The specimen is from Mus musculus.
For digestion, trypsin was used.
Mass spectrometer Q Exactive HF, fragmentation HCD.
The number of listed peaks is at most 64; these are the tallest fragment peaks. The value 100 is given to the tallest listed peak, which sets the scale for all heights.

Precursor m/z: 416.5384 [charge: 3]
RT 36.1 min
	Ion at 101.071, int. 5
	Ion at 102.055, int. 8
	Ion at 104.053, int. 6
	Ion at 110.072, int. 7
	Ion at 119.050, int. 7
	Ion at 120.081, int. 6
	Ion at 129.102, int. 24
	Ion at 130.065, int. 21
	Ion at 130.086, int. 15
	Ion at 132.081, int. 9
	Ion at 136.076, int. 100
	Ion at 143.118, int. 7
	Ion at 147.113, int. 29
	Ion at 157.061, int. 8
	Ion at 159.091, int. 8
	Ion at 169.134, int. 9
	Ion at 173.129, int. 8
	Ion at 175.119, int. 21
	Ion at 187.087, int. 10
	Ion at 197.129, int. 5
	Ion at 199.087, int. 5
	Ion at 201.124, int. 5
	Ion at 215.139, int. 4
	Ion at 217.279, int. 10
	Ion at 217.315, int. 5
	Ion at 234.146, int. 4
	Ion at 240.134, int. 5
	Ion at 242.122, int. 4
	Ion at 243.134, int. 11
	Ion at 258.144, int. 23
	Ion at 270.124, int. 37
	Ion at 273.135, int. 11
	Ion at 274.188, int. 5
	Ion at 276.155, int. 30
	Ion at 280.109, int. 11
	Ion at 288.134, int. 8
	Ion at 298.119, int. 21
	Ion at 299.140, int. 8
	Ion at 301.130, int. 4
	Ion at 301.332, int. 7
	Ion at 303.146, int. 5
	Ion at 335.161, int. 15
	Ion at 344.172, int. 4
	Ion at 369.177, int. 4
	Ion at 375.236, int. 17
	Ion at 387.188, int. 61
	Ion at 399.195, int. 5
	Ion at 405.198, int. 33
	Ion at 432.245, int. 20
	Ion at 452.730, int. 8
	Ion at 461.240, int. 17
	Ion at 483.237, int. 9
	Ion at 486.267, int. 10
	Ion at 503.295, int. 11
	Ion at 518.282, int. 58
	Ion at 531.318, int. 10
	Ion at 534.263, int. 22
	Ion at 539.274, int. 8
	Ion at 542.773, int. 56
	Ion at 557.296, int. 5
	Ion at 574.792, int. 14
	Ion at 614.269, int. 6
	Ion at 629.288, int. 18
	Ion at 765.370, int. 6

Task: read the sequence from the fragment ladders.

The precursor ion at m/z 416.5384 carries charge 3+, so its neutral mass is 1246.593 Da.

y series from the C-terminal end, starting value H2O + H+ (19.018):
y1 175.119: +156.101 = R
y2 274.188: +99.069 = V
y3 375.236: +101.048 = T
y4 503.295: +128.059 = Q
y6 765.370: +262.075 = a mass that would fit D + M(+15.99), or M + M
Taking the last y ion from MH+ leaves 482.23 = an unresolved gap

The b ions, taken from the N-terminus, build up from a proton (1.007):
b? 483.237: +482.230 = an unresolved gap
b? 614.269: +131.032 = M

Across the two ladders, b 614.269 to the complement of y 503.295: 131.04 = M

Putting the steps together: [gap 482.230]MMQTVR. This is not a full sequence.

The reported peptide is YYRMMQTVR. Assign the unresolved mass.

482.230 Da is YYR, whose residues add up to 482.228.
Whole peptide: calculated 1246.595 Da, measured 1246.593.

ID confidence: 0.99
Fragment assignments: 101.071 is immonium Q, 104.053 is immonium M, 136.076 is immonium Y, 175.119 is y1+, 242.122 is b3++, 274.188 is y2+, 299.140 is a2+, 375.236 is y3+, 452.730 is y7-NH3++, 461.240 is y7++, 483.237 is b3+, 486.267 is y4-NH3+, 503.295 is y4+, 534.263 is y8-NH3++, 542.773 is y8++, 614.269 is b4+, 765.370 is y6+